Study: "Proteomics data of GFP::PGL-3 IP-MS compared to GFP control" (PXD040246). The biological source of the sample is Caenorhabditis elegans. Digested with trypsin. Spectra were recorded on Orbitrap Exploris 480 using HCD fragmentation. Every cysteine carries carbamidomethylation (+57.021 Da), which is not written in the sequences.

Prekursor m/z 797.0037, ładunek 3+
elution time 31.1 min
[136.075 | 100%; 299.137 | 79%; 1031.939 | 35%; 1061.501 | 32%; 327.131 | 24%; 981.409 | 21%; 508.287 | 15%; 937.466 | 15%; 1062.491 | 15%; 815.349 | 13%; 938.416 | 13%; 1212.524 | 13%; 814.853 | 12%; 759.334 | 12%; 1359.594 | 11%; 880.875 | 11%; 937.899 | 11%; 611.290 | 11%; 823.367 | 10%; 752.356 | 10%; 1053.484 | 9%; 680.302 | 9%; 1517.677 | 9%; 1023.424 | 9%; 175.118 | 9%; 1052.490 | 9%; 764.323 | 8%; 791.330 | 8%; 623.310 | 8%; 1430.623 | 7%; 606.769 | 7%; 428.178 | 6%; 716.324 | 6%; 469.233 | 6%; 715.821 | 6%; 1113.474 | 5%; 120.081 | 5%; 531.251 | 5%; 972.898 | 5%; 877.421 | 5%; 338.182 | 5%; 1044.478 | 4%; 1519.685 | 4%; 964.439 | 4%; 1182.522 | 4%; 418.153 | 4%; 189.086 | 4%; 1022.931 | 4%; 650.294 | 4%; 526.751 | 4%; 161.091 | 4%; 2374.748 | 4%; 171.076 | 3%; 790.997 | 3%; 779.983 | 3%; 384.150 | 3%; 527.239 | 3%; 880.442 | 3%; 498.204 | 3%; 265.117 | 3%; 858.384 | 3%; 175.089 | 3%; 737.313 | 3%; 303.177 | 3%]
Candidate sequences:
1. YYTSNDQSAFCDGKEDGLYR | 99%
Modified residues: only the fixed ones; Theoretical neutral mass: 2387.9965 Da; Mass error: -3.0 ppm; Backbone bonds with an ion: 18 of 19; Measured neutral mass: 2387.989 Da; Order not shown by the fragments: G17-L18
Explained peaks: 136.075: immonium Y, 299.137: a2, 1031.939: y18^2, 327.131: b2, 981.409: y17^2, 508.287: y4, 937.466: y8, 815.349: y14-17^2 iso1, 1212.524: y10, 814.853: y14-17^2, 759.334: y13^2, 1359.594: y11, 880.875: y15^2, 937.899: y16^2, 823.367: y14^2, 752.356: y6, 680.302: y11^2, 1517.677: y13, 1023.424: y18-17^2, 175.118: y1, 1052.490: y9, 791.330: p-17^3, 623.310: y5, 1430.623: y12, 606.769: y10^2, 428.178: b3, 716.324: y12^2 iso1, 469.233: y8^2, 715.821: y12^2, 1113.474: y19^2, 120.081: immonium F, 972.898: y17-17^2, 338.182: y2, 418.153: internal TSND, 189.086: internal TS, 1022.931: y18-18^2, 526.751: y9^2, 161.091: internal TS-28, 171.076: internal TS-18, 790.997: p-18^3, 880.442: y7, 265.117: internal YT